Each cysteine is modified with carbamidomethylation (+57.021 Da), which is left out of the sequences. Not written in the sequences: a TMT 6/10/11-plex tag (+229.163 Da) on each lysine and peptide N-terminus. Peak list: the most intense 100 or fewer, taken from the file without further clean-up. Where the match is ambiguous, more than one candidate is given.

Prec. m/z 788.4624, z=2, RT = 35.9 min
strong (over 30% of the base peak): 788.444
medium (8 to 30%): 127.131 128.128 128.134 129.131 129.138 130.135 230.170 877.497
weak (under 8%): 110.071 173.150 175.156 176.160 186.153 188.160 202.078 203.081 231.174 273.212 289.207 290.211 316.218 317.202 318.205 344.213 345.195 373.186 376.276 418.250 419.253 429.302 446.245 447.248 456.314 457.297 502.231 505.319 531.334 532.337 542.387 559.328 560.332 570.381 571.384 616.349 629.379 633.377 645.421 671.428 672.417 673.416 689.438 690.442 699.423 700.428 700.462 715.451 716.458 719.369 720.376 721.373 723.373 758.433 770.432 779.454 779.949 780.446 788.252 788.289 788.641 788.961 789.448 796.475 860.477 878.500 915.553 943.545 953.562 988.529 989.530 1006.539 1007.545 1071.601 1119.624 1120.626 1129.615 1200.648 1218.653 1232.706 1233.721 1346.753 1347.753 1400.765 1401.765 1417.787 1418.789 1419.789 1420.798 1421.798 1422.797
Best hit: NILEPFQEK, 99%
Molecular formula: C67[13C]8H120N14[15N]2O20; Mass error: +1.8 ppm; Bonds covered: 8 of 8; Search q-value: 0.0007; Neutral mass: 1574.910 Da
Ion assignments: reporter 128.134; reporter 129.131; reporter 128.128; reporter 127.131; y5 877.497; reporter 130.135; reporter 129.138; intact tag 230.170; b4 699.423; b1 344.213; b2 457.297; b3 570.381; y1 376.276; y7 1119.624; y6 1006.539; a2 429.302; y2 505.319; parent-NH3(2+) 779.949; y5 13C 878.500; y3 633.377; a4 671.428; intact tag 13C 231.174; parent-NH3(2+) 13C 780.446; y8 1232.706; y6-H2O 988.529; parent-H2O(2+) 779.454; a1 316.218; b8 1200.648; b6 943.545; b4 13C 700.428; y7 13C 1120.626; b7 1071.601; a3 542.387; y6 13C 1007.545; b3 13C 571.384; int. PFQ 373.186; y3-NH3 616.349; b5 796.475; y5-NH3 860.477; a6 915.553; int. EPFQ 502.231; y6-H2O 13C 989.530

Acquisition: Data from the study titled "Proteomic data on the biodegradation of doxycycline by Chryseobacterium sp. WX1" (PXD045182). Organism: Chryseobacterium sp. P567. Sample conditions: strain: WX1; material: cells; time: 24 h; medium: doxycycline degradation medium. Cleavage enzyme: trypsin. Recorded with HCD fragmentation (instrument: Orbitrap Exploris 480).